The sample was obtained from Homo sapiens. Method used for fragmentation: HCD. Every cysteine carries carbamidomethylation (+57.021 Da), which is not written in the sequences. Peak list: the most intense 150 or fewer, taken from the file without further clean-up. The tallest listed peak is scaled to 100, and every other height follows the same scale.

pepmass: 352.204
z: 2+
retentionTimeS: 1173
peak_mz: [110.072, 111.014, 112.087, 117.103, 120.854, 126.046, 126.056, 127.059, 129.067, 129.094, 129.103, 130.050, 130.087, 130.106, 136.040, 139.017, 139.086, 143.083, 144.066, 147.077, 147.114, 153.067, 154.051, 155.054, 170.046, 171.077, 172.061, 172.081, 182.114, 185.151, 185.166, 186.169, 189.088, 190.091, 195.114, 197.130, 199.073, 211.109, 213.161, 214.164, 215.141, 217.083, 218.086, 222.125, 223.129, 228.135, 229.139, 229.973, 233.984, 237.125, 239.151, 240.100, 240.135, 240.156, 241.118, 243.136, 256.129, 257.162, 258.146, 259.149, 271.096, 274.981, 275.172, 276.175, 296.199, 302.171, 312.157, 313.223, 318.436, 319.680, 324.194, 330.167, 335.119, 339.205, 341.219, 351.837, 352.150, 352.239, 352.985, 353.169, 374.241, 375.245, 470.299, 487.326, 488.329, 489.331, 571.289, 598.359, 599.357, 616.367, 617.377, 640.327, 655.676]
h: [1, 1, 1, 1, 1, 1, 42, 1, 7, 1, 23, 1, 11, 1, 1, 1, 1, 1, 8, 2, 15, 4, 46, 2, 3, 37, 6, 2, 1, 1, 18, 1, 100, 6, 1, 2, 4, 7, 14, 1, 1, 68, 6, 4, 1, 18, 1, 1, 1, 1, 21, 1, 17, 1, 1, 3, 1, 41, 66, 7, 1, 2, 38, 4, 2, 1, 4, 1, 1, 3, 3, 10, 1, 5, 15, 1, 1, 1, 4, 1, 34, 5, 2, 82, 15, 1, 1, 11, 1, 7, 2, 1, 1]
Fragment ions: 147.114 [y1 +K] | 275.172 [y2 +Q] | 374.241 [y3 +V] | 487.326 [y4 +L] | 616.367 [y5 +E] | 217.083 [b2 +SE] | 330.167 [b3 +L] | 129.103 [y1-H2O] | 130.087 [y1-NH3] | 257.162 [y2-H2O] | 258.146 [y2-NH3] | 470.299 [y4-NH3] | 598.359 [y5-H2O] | 199.073 [b2-H2O] | 312.157 [b3-H2O] | 189.088 [a2] | 302.171 [a3] | 185.166 [int. LV-CO] | 213.161 [int. LV] | 215.141 [int. EL-CO] | 228.135 [int. VQ] | 243.136 [int. EL] | 341.219 [int. LVQ] | 130.106 [y1-H2O 13C] | 186.169 [int. LV-CO 13C] | 190.091 [a2 13C] | 214.164 [int. LV 13C] | 218.086 [b2 13C] | 229.139 [int. VQ 13C] | 259.149 [y2-NH3 13C] | 276.175 [y2 13C] | 375.245 [y3 13C] | 488.329 [y4 13C] | 489.331 [y4 13C2] | 599.357 [y5-H2O 13C]
Matches:
1. SELVQK 99%
Elemental formula: C30H54N8O11
Theoretical neutral mass: 702.3912 Da
Share of listed intensity explained: 71%
Bonds covered: 5 of 5
Precursor neutral mass: 702.393 Da